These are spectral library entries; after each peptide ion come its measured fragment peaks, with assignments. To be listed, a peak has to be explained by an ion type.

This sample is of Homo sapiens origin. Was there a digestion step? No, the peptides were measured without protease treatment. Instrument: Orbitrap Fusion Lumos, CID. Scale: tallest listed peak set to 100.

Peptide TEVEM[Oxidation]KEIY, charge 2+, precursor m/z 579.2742
182.08 : 12.5% y1 / 231.10 : 11.7% b2 / 295.16 : 8.5% y2
330.17 : 4.3% b3 / 432.19 : 13.2% b7^2 / 464.23 : 3.6% y7^2
488.74 : 47.8% b8^2 / 828.38 : 9.9% y6 / 863.38 : 39.3% b7
927.45 : 21.9% y7 / 976.47 : 100.0% b8
Confidence in the match: confident, 99%

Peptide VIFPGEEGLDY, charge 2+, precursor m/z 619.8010
297.11 : 16.9% y2 / 360.23 : 24.8% b3 / 596.26 : 24.4% y5
643.35 : 24.1% b6 / 772.39 : 13.3% b7 / 879.38 : 100.0% y8
942.50 : 40.2% b9 / 1057.52 : 53.1% b10
Confidence in the match: confident, 99%

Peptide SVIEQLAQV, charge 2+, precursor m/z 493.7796
228.13 : 18.6% y2-H2O / 229.12 : 18.0% y2-NH3 / 246.14 : 30.2% y2
300.19 : 15.0% b3 / 317.18 : 57.6% y3 / 429.24 : 22.2% b4
430.27 : 37.3% y4 / 557.29 : 46.7% b5 / 558.33 : 22.8% y5
652.37 : 15.2% b6-H2O / 670.38 : 76.6% b6 / 687.37 : 21.0% y6
723.41 : 7.1% b7-H2O / 741.42 : 54.0% b7 / 800.45 : 6.6% y7
852.45 : 5.7% b8-NH3 / 869.48 : 100.0% b8
Confidence in the match: confident, 99%

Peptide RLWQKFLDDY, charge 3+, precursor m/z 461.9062
136.08 : 2.6% imm Y / 182.08 : 11.7% y1 / 270.19 : 3.3% b2
292.67 : 2.7% b4^2 / 297.11 : 5.1% y2 / 356.72 : 4.0% b5^2
394.13 : 3.3% y3-H2O / 412.14 : 6.1% y3 / 430.25 : 2.5% b6^2
486.79 : 21.5% b7^2 / 544.31 : 14.9% b8^2 / 584.33 : 5.4% b4
601.82 : 100.0% b9^2 / 672.29 : 4.2% y5 / 782.38 : 2.6% y6-H2O
Confidence in the match: confident, 99%

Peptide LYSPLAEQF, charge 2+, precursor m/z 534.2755
364.19 : 32.9% b3 / 423.19 : 90.2% y3 / 494.22 : 27.3% y4
574.32 : 28.6% b5 / 645.36 : 100.0% b6 / 704.36 : 43.5% y6
774.40 : 32.5% b7 / 902.46 : 26.2% b8
Confidence in the match: confident, 99%